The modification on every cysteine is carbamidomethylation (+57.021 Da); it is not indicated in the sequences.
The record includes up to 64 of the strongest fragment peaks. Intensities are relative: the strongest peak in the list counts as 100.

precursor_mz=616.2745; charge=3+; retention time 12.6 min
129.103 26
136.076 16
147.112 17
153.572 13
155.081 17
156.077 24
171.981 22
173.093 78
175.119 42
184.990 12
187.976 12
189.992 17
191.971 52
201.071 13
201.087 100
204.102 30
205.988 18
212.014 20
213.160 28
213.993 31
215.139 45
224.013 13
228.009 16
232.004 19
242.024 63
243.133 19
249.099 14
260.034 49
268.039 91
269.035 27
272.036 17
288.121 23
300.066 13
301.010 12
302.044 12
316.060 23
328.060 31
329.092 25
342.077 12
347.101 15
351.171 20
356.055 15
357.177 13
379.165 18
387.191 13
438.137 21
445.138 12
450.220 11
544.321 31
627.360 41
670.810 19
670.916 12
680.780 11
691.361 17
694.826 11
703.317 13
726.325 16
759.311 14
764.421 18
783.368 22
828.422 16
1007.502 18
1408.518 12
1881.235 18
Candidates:
1. AEIEGEM[+15.9949]GDAHM[+15.9949]GLQAR (prob. 90%)
Elemental formula: C73H119N23O29S2
Precursor mass error: +1.7 ppm
Explained intensity: 24%
Backbone bonds with an ion: 5 of 16
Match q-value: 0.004
Protein match: Protein RecA (recA, A0A0K2GE94)
Observed mass: 1845.802 Da
Stretches of unproven order: A1-E2, I3-A10, G13-A16
Fragment ions:
| m/z | ion |
|---|---|
| 173.093 | a2 |
| 175.119 | y1 |
| 201.087 | b2 |
| 544.321 | y5 |
| 627.360 | y6-CH4SO |
| 691.361 | y6 |
| 764.421 | y7-CH4SO |
| 828.422 | y7 |
| 1007.502 | y10-CH4SO |

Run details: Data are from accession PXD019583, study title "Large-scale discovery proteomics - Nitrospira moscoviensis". Sample origin: Nitrospira moscoviensis. Sample conditions: strain: M-1; genome: NZ_CP011801.1; material: cells; medium: NOB mineral salts medium with nitrite; setting: membrane bioreactor, steady state; extract: membrane protein fraction (DDM solubilised). The proteins were cleaved with trypsin. Run on Q Exactive.